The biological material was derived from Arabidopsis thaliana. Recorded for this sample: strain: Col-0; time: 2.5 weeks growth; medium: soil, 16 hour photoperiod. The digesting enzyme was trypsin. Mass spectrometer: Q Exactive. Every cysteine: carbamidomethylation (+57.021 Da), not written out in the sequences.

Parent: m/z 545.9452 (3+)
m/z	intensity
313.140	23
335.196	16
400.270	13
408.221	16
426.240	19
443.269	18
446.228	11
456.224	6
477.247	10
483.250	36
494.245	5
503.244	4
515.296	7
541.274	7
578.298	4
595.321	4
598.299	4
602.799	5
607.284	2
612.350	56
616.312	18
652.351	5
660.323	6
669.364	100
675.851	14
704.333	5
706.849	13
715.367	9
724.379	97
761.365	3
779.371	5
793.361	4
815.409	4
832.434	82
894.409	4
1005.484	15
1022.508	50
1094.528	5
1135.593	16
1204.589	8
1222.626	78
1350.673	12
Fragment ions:
y3 +RPK	400.270
y4 +D	515.296
y5 +P	612.350
y6 +G	669.364
y7 +Y	832.434
y8 +W(+3.99)	1022.508
y9 +I	1135.593
y10 +S	1222.626
y11 +Q	1350.673
y11^2	675.851
y12^2 +P	724.379
y12^3	483.250
y5-NH3	595.321
y6-NH3	652.351
y7-NH3	815.409
y8-NH3	1005.484
y8-NH3^2	503.244
y12-H2O^2	715.367
internal-PQSI	426.240
internal-PQSIW(+3.99)	616.312
internal-PQSIW(+3.99)Y	779.371
Candidate: STPQSIW(+3.99)YGPDRPK
ID confidence: 90%
Calculated monoisotopic mass: 1634.8053 Da | Bonds covered: 10 of 13 | Neutral mass: 1634.814 Da